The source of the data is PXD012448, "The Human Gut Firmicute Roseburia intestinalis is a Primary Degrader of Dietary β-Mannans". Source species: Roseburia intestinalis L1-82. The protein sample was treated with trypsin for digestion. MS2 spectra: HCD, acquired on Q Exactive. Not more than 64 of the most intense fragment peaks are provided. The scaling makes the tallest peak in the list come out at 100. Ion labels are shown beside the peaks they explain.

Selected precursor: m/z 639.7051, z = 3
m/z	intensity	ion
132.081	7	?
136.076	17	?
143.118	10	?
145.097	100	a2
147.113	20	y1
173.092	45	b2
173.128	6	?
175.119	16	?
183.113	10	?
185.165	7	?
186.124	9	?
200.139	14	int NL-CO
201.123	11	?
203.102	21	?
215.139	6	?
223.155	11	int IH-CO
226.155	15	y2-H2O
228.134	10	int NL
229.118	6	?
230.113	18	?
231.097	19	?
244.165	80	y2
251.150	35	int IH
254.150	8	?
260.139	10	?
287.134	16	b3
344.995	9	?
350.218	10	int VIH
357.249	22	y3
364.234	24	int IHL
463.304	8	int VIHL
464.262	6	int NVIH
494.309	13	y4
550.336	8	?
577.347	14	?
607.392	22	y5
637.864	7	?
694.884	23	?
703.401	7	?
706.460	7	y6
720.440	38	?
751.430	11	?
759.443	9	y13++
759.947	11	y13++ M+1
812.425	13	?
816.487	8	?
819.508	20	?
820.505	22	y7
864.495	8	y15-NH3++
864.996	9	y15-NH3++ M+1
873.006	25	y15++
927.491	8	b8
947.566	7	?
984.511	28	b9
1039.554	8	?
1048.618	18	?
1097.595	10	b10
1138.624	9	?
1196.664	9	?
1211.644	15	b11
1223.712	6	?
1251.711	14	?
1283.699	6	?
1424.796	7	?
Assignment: TANLLREEGLNVIHLPK (almost certain)
Modified residues: none
Monoisotopic mass: 1916.0843 Da
Intensity explained: 59%
Backbone bonds with an ion: 12 of 16
Order taken from the database: T1-A2, L5-E8